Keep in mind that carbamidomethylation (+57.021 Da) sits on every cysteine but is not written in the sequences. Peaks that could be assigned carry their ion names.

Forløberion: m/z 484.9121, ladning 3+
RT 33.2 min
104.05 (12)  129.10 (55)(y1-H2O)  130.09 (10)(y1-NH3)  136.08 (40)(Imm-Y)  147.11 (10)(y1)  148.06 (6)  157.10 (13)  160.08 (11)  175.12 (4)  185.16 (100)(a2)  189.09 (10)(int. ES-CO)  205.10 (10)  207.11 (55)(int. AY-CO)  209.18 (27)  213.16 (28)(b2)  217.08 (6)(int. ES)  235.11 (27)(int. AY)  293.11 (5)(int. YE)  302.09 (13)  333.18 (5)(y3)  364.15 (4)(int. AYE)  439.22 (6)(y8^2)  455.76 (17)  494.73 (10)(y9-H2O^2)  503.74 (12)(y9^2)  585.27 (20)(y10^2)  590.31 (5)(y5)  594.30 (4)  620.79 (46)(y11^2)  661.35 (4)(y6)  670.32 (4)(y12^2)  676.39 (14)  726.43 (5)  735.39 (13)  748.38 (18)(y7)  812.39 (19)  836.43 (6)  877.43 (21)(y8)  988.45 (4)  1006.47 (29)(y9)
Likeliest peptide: LVAYEESAKEGEK, probability 0.99
Elemental formula: C63H101N15O24; Theoretical neutral mass: 1451.7144 Da; Share of listed intensity explained: 75%; Backbone bonds with an ion: 10 of 12; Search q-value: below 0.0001

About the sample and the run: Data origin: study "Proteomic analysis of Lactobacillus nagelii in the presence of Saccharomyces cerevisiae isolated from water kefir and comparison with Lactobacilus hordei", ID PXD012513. The sample: organism: Liquorilactobacillus hordei; strain: TMW 1.1822; material: whole culture cells; treatment: none (single culture); time: 10 hour; medium: water kefir medium. Digestion protease: trypsin. How were the spectra acquired? On Q Exactive HF, using HCD.